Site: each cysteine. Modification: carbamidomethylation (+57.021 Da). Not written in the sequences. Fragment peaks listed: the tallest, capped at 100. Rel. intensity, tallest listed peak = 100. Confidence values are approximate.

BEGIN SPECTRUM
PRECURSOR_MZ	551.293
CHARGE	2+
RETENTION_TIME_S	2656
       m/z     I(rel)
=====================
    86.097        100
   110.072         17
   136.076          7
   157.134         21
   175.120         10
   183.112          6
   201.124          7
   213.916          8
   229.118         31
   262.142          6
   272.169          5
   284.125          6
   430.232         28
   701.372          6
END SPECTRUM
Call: LDATGLTPADK, probability 90%
Share of listed intensity explained: 71% | Bond coverage: 4 of 10 | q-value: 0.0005 | Precursor neutral mass: 1100.571 Da | Order not shown by the fragments: L1-D2, A3-T4, G5-T7, P8-A9, D10-K11
Peaks accounted for: 86.097 [imm. L/I], 201.124 [a2], 229.118 [b2], 262.142 [y2], 284.125 [internal-PAD], 430.232 [y4], 701.372 [y7]

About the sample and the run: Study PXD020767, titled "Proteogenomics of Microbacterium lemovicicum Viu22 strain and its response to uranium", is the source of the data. Species of origin: Microbacterium sp. LEw-1055. Sample details: strain: Viu22. Digested with trypsin. Analysis was carried out on Q Exactive HF.